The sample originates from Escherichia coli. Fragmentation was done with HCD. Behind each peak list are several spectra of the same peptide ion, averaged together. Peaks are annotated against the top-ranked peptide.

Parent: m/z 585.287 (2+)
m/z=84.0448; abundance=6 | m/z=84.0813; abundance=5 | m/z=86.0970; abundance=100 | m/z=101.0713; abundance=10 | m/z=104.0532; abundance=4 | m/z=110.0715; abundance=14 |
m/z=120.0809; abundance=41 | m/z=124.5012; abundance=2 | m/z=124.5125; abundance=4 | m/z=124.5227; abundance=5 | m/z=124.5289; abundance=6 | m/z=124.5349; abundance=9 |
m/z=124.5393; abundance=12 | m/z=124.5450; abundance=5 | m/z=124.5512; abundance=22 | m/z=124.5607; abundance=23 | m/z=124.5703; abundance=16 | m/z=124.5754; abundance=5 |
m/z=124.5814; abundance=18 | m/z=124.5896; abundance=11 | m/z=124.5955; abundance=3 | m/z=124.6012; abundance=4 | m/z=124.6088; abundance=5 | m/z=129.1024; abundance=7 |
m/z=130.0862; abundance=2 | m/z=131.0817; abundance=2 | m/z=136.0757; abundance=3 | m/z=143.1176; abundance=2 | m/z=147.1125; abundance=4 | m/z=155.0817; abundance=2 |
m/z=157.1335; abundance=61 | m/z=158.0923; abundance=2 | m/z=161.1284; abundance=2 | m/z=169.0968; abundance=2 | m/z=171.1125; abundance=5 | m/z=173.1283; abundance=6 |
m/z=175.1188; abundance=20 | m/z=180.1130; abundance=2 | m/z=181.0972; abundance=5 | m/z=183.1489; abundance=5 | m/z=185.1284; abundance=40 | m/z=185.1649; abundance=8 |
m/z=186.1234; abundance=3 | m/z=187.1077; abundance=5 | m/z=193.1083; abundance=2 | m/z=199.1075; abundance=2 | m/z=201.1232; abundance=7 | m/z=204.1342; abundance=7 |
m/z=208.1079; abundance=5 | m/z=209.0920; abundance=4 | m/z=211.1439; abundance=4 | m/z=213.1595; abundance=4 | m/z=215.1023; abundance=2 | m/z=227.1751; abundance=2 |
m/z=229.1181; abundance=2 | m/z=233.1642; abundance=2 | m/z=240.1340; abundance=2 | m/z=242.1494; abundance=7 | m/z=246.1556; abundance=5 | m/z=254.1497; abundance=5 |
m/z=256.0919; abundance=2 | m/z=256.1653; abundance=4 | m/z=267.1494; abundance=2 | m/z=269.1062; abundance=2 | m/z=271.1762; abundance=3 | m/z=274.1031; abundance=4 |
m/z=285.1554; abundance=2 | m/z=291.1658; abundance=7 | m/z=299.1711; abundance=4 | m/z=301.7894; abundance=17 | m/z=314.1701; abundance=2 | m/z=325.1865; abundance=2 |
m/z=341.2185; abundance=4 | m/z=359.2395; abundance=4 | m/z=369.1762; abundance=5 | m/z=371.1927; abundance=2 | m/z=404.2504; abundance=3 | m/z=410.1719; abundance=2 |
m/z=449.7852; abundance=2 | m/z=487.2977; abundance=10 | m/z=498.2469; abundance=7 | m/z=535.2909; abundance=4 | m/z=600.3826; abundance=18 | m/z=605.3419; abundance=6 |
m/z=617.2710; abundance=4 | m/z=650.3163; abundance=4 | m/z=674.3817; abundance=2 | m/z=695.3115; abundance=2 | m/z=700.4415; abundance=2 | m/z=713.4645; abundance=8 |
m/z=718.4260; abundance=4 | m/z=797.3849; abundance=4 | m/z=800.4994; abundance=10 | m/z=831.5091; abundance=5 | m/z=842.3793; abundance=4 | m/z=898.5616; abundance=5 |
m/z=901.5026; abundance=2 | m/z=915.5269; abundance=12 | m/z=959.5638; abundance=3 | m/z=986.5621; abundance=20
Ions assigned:
mz,ion
147.1125,y(1) +K
204.1342,y(2) +G
291.1658,y(3) +S
404.2504,y(4) +L
535.2909,y(5) +M
650.3163,y(6) +D
797.3849,y(7) +F
129.1024,y(1)-H2O
130.0862,y(1)-NH3
186.1234,y(2)-H2O
187.1077,y(2)-NH3
208.1079,b(2)-H2O
209.0920,b(2)-NH3
617.2710,b(5)-H2O
101.0713,a(1)
410.1719,int(FFD)
84.0448,immonium Q-NH3
84.0813,immonium K-NH3
86.0970,immonium L/I
104.0532,immonium M
120.0809,immonium F
Likeliest peptide: QPFFDMLSGK
Conf.: 99%
Lower-ranked matches: nothing close
From protein: 1-acylglycerol-3-phosphate O-acyltransferase YihG (yihG, P32129) | Protein's organism: Escherichia coli | Order not shown by the fragments: Q1-F3